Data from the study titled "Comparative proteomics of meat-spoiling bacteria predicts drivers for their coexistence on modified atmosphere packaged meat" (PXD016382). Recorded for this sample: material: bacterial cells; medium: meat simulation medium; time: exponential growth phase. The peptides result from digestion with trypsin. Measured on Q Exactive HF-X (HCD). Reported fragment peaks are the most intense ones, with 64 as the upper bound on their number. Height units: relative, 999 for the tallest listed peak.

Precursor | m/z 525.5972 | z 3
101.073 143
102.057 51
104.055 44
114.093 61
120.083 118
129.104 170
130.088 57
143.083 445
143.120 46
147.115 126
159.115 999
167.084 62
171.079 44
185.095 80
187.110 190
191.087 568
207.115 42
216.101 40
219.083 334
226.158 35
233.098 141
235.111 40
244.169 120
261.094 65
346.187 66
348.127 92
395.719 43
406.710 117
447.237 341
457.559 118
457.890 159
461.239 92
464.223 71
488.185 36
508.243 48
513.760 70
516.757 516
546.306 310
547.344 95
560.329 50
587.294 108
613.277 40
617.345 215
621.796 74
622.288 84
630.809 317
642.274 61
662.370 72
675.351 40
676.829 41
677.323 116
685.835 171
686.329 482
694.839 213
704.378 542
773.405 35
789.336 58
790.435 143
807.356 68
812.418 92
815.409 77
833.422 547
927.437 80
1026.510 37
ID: SVQSFVDHDREGAK
Reliability: secure, 99%
PTMs: none; Elemental formula: C66H103N21O24; Theoretical neutral mass: 1573.7485 Da; Precursor mass error: +13.5 ppm; Explained intensity: 37%; Order taken from the database: S1-V2, D9-A13
Labelled peaks: y1 +K 147.115; y6 675.351; y7 +H 812.418; y7++ 406.710; y8 +D 927.437; y8++ 464.223; y9 +V 1026.510; y9++ 513.760; y10++ +F 587.294; y11++ +S 630.809; y12++ +Q 694.839; b2 +SV 187.110; y1-H2O 129.104; y1-NH3 130.088; y12-H2O++ 685.835; y12-NH3++ 686.329; a2 159.115; Imm-Q 101.073; Imm-E 102.057; Imm-F 120.083
Likely also present: SMESAVTNGR, 2+, precursor 526.25. Ions: b2 219.083; y3 346.187; b3 348.127; y4 447.237; y5 546.306; y6 617.345; y7 704.378; y8 833.422